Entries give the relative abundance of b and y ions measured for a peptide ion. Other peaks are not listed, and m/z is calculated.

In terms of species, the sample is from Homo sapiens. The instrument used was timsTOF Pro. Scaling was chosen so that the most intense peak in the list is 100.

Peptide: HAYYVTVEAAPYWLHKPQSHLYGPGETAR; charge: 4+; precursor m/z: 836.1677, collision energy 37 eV
372.1666	49	b3
482.2322	56	b8^2
517.7507	51	b9^2
533.2678	37	y5
550.7778	79	y10^2
553.2693	75	b10^2
601.7957	96	b11^2
630.3206	34	y6
634.2984	78	b5
683.3273	63	b12^2
687.3420	54	y7
706.8495	96	y13^2
735.3461	68	b6
770.8970	49	y14^2
832.9090	100	b14^2
834.4145	54	b7
839.4265	51	y15^2
850.4053	41	y8
963.4570	17	b8
963.4894	56	y9
989.0081	44	y17^2
1014.0123	57	b17^2
1034.4941	16	b9
1100.5483	73	y10
1105.5312	46	b10
1119.0662	39	y19^2
1121.5576	36	b19^2
1154.5847	23	y20^2
1254.6246	47	y22^2
1315.6389	37	y12
1354.6826	58	y24^2
1365.6473	59	b12
1485.7485	56	y26^2
1540.7866	25	y14

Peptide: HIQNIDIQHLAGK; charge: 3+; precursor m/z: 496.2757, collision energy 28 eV
247.1295	56	b4^2
251.1503	32	b2
275.1714	34	y3
303.6715	45	b5^2
361.1850	100	b6^2
379.2088	27	b3
388.2554	31	y4
493.2518	79	b4
525.3143	65	y5
550.2858	97	b9^2
554.8091	33	y10^2
606.3358	32	b5
642.3464	22	b11^2
653.3729	57	y6
670.8571	62	b12^2
721.3628	20	b6
766.4570	12	y7
834.4468	23	b7
881.4839	34	y8
962.5054	19	b8
994.5680	52	y9

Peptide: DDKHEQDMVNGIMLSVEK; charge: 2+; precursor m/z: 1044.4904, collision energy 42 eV
496.2150	46	b4
625.2576	54	b5
753.3162	73	b6
868.3431	75	b7
990.5289	100	y9
1098.4520	74	b9

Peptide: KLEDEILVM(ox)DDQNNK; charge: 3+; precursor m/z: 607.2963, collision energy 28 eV
367.1592	25	y6^2
375.1987	72	y3
440.6769	28	y7^2
490.2111	45	y8^2
503.2572	19	y4
615.2985	39	b5
618.2842	29	y5
723.3450	19	b12^2
725.3300	30	y12^2
728.3825	100	b6
733.3111	44	y6
841.4666	66	b7
880.3465	49	y7
940.5350	29	b8
979.4149	13	y8
1087.5704	26	b9
1092.4990	23	y9

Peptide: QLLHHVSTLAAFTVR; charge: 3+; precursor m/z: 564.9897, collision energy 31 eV
375.2350	100	y3
492.2929	40	b4
522.3035	36	y4
550.8142	44	b10^2
593.3406	47	y5
601.3380	60	y11^2
629.3518	20	b5
664.3777	57	y6
728.4202	20	b6
777.4617	75	y7
782.9515	41	y14^2
878.5095	25	y8
916.4999	33	b8
965.5414	74	y9
1029.5840	23	b9
1064.6099	31	y10

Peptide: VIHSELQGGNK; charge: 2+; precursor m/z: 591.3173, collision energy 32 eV
350.2187	95	b3
375.1987	75	y4
566.2933	49	b5
616.3413	54	y6
745.3839	48	y7
832.4159	79	y8
969.4749	100	y9